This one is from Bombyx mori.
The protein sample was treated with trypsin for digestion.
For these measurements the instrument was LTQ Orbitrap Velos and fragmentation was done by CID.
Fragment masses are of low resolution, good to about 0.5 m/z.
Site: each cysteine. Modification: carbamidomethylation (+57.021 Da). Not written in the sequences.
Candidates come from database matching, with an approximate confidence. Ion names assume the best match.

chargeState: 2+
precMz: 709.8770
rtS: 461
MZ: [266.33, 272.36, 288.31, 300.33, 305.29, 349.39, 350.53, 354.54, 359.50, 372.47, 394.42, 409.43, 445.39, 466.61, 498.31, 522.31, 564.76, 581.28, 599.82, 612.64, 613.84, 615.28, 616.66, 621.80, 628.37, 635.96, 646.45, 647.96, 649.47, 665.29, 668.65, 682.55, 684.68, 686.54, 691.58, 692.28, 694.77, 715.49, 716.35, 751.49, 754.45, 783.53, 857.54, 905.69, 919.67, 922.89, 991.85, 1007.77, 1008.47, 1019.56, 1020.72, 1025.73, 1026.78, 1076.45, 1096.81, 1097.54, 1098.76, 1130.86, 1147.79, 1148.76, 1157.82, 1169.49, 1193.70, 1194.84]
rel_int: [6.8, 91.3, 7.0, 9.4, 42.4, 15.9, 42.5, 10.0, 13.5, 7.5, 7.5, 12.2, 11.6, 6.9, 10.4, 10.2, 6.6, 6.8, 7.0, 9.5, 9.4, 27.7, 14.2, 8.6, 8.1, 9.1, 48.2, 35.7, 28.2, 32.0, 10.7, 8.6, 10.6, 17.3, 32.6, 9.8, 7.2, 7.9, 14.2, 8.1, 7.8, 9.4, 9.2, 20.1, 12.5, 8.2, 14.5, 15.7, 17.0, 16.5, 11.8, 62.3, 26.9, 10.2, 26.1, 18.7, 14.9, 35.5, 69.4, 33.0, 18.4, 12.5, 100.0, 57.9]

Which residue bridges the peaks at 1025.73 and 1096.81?
The spacing of 71.08 matches alanine (A), whose residue mass is 71.04.

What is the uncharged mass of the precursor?
1417.739 Da, from (m/z − 1.00728) × 2.

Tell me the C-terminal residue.
R, arginine.

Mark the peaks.
y2	272.36
y6	686.54
y8	857.54
y10	1025.73
y11	1096.81
y12	1193.70
b4	394.42
b10	919.67
b12	1147.79
y7-NH3	783.53
b3-H2O	305.29
b8-H2O	715.49
y10+i	1026.78
b12+i	1148.76
y12+i	1194.84

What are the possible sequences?
KPPAPAGNGEVEPR (very strong)

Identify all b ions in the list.
b4, b10 and b12.

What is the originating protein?
UBA domain-containing protein (A0A8R2R5I2), residues 117 to 130 (not unique: other genes encoding it, 9).

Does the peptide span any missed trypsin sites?
Zero missed sites.

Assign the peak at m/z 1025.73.
The annotation at m/z 1025.73 is y10, which stands for the last 10 residues (PAGNGEVEPR), charge 1+.